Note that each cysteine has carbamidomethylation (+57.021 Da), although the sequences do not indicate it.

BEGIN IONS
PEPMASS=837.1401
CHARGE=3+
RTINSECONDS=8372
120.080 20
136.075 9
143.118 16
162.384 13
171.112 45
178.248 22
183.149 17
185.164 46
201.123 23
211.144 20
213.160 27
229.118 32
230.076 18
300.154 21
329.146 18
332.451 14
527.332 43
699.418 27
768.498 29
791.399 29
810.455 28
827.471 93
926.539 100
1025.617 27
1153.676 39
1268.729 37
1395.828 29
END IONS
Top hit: ISSFQDILPLLEQVVQSNRPIL [0.90]
Chemical formula: C114H189N29O34; Calculated monoisotopic mass: 2508.3952 Da; Intensity explained: 54%; Measured neutral mass: 2508.398 Da; Specificity: one end was not made by the enzyme; Order not shown by the fragments: I1-S2, S3-I7, L8-E12, S17-L22
Matched peaks: 120.080 (immonium F); 183.149 (int LP-CO); 201.123 (b2+); 211.144 (int LP); 229.118 (int DI); 699.418 (y6+); 791.399 (b7+); 810.455 (y7-NH3+); 827.471 (y7+); 926.539 (y8+); 1025.617 (y9+); 1153.676 (y10+)

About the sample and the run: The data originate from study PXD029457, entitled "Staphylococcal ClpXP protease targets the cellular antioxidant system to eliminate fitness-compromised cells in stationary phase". This sample is of Staphylococcus aureus origin. Protein digestion was performed with trypsin. Note that the instrument was Orbitrap Fusion Lumos.